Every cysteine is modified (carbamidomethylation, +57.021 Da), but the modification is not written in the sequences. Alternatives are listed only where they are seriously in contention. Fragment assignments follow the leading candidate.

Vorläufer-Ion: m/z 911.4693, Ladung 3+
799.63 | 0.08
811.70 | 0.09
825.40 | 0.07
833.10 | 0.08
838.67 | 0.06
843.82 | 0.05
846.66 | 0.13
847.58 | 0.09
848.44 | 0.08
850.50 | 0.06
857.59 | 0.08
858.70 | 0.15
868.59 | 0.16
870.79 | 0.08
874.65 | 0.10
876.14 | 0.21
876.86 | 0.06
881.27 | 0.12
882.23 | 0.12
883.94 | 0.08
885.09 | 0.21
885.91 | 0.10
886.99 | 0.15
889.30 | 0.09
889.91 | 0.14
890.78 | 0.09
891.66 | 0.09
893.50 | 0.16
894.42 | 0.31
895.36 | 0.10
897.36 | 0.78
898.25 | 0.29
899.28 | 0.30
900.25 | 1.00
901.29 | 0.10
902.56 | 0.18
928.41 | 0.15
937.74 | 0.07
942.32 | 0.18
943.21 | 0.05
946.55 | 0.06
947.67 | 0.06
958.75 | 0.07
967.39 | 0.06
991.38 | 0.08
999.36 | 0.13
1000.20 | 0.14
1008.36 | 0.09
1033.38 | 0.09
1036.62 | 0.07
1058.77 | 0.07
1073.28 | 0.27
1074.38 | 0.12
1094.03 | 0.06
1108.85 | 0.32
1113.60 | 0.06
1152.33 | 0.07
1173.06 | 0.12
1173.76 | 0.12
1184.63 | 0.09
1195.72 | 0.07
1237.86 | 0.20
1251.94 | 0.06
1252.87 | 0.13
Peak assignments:
- y8, 799.63
- y9 +E, 928.41
- y11 +GK, 1113.60
- y12 +A, 1184.63
- y18++, 942.32
- y20++ +FD, 1073.28
- y22++ +EA, 1173.06
- y23++ +E, 1237.86
- y21++ or b20++, 1108.85
ID: (carb)-SKEEAFDAICQLIAGKEPANIGVTK
Match probability: 40%
Runners-up: something unlisted [60%]

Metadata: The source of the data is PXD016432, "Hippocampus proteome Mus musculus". The origin of the sample is Mus musculus. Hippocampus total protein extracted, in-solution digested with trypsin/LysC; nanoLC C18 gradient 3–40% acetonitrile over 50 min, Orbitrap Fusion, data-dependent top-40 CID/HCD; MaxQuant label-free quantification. Digestion protease: trypsin. Acquisition details: instrument Orbitrap Fusion ETD, fragmentation CID. Low-resolution MS/MS; allow 0.5 m/z on fragment masses.